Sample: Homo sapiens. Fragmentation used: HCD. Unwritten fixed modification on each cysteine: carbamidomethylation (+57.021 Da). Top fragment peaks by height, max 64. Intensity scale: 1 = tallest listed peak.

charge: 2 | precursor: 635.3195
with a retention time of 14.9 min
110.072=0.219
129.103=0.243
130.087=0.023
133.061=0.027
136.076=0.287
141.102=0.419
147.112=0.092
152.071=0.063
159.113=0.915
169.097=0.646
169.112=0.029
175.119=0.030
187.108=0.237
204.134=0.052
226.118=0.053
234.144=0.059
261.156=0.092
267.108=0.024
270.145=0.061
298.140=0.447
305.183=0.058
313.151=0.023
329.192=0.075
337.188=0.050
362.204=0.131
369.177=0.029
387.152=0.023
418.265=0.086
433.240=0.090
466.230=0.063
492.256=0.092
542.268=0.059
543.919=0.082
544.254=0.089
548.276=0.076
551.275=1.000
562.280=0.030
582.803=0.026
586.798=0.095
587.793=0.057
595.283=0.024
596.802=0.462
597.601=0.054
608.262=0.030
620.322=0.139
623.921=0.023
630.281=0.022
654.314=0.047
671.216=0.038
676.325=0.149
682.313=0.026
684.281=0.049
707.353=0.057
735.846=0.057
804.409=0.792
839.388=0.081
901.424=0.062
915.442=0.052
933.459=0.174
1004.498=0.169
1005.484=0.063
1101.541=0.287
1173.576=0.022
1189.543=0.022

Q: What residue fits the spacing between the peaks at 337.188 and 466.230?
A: The spacing comes out at 129.042. That corresponds to glutamate (E), residue mass 129.043.

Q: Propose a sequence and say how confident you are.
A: PAPAEPSSDLASK, 99%

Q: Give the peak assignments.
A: 551.275 is y11^2 | 804.409 is y8 | 169.097 is b2 | 298.140 is internal PAE | 141.102 is a2 | 1101.541 is y11 | 129.103 is y1-H2O | 933.459 is y9 | 1004.498 is y10 | 620.322 is y6 | 586.798 is y12^2 | 147.112 is y1 | 418.265 is y4 | 466.230 is b5 | 234.144 is y2 | 542.268 is y11-H2O^2 | 305.183 is y3 | 707.353 is y7 | 915.442 is y9-H2O | 337.188 is b4 | 369.177 is internal APAE | 387.152 is internal PSSD | 130.087 is y1-NH3

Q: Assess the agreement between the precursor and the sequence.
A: The m/z calculates to 635.3197, so the error is -0.3 ppm.

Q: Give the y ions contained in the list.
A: y1, y2, y3, y4, y6, y7, y8, y9, y10, y11 and y12.

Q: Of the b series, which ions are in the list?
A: b2, b4 and b5.